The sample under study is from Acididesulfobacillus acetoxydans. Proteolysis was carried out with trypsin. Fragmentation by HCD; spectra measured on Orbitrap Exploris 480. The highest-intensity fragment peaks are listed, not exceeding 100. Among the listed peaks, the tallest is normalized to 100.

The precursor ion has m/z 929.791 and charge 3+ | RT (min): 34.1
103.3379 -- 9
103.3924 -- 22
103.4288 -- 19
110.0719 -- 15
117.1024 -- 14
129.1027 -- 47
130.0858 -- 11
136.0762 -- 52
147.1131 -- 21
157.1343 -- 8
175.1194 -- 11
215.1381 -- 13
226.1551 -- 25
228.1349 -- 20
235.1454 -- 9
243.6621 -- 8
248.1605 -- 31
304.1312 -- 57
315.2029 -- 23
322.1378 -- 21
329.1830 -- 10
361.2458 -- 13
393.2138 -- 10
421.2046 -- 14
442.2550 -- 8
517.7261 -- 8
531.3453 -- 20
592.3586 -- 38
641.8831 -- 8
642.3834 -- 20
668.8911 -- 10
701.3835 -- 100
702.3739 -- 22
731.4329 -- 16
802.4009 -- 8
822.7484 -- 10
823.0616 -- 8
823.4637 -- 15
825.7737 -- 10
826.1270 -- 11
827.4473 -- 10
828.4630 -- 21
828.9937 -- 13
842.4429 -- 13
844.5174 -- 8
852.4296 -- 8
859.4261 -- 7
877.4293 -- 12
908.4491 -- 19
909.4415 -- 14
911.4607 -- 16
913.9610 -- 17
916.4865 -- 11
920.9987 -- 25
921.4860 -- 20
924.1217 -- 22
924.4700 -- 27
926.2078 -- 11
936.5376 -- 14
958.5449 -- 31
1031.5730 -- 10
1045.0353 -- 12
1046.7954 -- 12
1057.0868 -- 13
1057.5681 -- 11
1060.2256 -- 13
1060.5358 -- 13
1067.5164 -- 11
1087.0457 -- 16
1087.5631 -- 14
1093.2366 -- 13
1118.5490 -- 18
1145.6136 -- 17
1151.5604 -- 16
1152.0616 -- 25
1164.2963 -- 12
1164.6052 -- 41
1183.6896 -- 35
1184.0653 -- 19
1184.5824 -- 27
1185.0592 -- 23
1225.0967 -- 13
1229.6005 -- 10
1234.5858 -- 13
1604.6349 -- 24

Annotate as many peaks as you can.
- 110.0719: Imm-H
- 129.1027: y(1)-H2O
- 130.0858: y(1)-NH3
- 136.0762: Imm-Y
- 147.1131: y(1)
- 248.1605: y(2)
- 304.1312: b(3)-H2O
- 322.1378: b(3)
- 361.2458: y(3)
- 393.2138: a(4)
- 421.2046: b(4)
- 531.3453: y(5)
- 592.3586: y(11)++
- 641.8831: y(12)++
- 642.3834: y(6)-H2O
- 731.4329: y(7)
- 844.5174: y(8)
- 908.4491: prec-CH4SO+++
- 924.1217: prec-NH3+++
- 958.5449: y(9)
- 1045.0353: y(18)++
- 1118.5490: y(19)++
- 1152.0616: y(20)-CH4SO++
- 1183.6896: y(11)
- 1184.0653: y(20)++
- 1225.0967: y(21)-NH3++
- 1604.6349: b(13)

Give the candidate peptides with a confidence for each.
GTYVMM(ox)FDHYEDVPKNIAEGIITK
Match confidence: 95%

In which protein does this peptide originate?
Elongation factor G (fusA, A0A8S0W1Y7), residues 665 to 688.

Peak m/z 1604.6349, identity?
Ion: b(13). m/z: 1604.6349. Corresponds to the first 13 residues (GTYVMMFDHYEDV), charge 1+.

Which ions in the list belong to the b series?
b3, b4 and b13.